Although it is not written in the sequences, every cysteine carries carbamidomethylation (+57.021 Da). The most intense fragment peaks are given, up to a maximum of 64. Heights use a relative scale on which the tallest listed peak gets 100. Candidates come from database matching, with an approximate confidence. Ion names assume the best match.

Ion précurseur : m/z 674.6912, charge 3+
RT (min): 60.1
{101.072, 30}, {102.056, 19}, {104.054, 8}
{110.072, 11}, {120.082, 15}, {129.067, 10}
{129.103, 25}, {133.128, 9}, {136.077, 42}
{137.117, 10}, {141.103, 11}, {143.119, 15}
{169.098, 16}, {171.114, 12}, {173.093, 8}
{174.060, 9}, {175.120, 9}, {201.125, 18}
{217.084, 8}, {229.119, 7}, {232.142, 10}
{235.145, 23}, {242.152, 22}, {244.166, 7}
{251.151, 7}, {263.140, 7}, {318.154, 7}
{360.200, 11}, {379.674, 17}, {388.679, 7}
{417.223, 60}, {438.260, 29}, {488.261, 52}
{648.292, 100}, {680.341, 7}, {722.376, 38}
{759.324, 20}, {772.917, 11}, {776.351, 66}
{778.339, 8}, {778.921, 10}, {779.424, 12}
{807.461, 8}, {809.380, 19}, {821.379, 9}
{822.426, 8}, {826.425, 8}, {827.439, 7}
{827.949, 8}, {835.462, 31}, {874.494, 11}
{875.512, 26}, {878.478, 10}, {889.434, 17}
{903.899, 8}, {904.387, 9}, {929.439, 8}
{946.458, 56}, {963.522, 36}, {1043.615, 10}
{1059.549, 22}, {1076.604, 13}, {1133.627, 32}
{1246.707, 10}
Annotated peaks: y1 +R at 175.12, y2 +G at 232.14, y4 +GA at 360.20, y5 +G at 417.22, y6 +A at 488.26, y7 +C at 648.29, y8 +Q at 776.35, y8++ at 388.68, y9 +L at 889.43, y10 +G at 946.46, y11 +L at 1059.55, b6 at 722.38, b7 +I at 835.46, b8 +Q at 963.52, b9 +L at 1076.60, b10 +G at 1133.63, b11 +L at 1246.71, y8-NH3 at 759.32, y10-NH3 at 929.44, a7 at 807.46, AG internal at 129.07, LG-CO internal at 143.12, LG internal at 171.11, ES internal at 217.08, IQ internal at 242.15, imm. Q at 101.07, imm. E at 102.06, imm. Y at 136.08
ID: KLTESYIQLGLQCAGGAGR, probability 0.99
Calculated mass: 2021.0364 Da
Error: +7.6 ppm
Matched intensity: 64%
Source protein: Plexin-D1 (PLXND1, Q9Y4D7)
Position in protein: 333-351
Precursor neutral mass: 2021.052 Da
Stretches of unproven order: K1-Y6, G16-A17

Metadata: The sample analysed here came from Homo sapiens. Sample conditions: extract: whole proteome; method: triplex SILAC (light/medium/heavy), basic reversed-phase fractionation, Q Exactive; silac mix: light DMSO, medium lenalidomide 1 uM, heavy lenalidomide 10 uM; fraction: 16. Proteolytic enzyme: trypsin. The data were collected using HCD fragmentation.